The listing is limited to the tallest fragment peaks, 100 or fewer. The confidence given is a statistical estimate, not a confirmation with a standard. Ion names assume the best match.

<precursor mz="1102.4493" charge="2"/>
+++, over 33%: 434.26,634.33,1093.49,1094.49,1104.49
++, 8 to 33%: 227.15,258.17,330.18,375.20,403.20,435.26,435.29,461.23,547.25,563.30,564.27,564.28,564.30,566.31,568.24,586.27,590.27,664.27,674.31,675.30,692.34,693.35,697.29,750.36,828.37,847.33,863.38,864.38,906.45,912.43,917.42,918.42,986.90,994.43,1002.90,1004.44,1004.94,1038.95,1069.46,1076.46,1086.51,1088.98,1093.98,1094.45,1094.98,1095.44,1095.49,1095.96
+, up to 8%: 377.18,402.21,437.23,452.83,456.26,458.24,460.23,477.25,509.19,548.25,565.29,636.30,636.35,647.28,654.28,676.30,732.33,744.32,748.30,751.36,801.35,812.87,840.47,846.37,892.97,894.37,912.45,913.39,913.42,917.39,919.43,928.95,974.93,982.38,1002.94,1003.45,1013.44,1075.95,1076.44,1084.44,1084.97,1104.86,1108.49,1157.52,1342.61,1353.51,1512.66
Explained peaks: b4-H2O (402.21), b4-NH3 (403.20), y3 (434.26), y3 M+1 (435.26), b5-NH3 (460.23), b5 (477.25), b6-NH3 (547.25), b6-NH3 M+1 (548.25), y4 (563.30), b6 (564.30), b6 M+1 (565.29), y5 (634.33), a7 (664.27), b7-H2O (674.31), b7 (692.34), b7 M+1 (693.35), b9-NH3 (846.37), b9 (863.38), y15^2 (864.38), y16^2 (892.97), y7-H2O (894.37), a10 (906.45), y7 (912.43), b10-NH3 (917.42), b10-NH3 M+1 (918.42), y18^2 (1002.90), prec-H2O^2 (1093.49), y13 (1512.66)
Plausible peptides:
#1 QAGYGSQGNANDEYDAEQMR	high, 99%
Matched intensity: 33%
Bonds covered: 10 of 19
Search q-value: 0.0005
Protein match: Protein MEH1 (MEH1, Q02205)
Residues: 24-43
Protein's organism: Saccharomyces cerevisiae
Specificity: one end was not made by the enzyme
Order not fixed by the main ion series: Q1-A2, G3-Y4, G8-N9, A10-E13, Y14-D15, Q18-R20

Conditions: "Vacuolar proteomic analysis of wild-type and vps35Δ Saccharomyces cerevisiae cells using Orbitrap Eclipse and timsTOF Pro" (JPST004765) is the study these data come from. Organism(s): Saccharomyces cerevisiae. Digest: trypsin. MS2 resolution: low (0.5 m/z tolerance).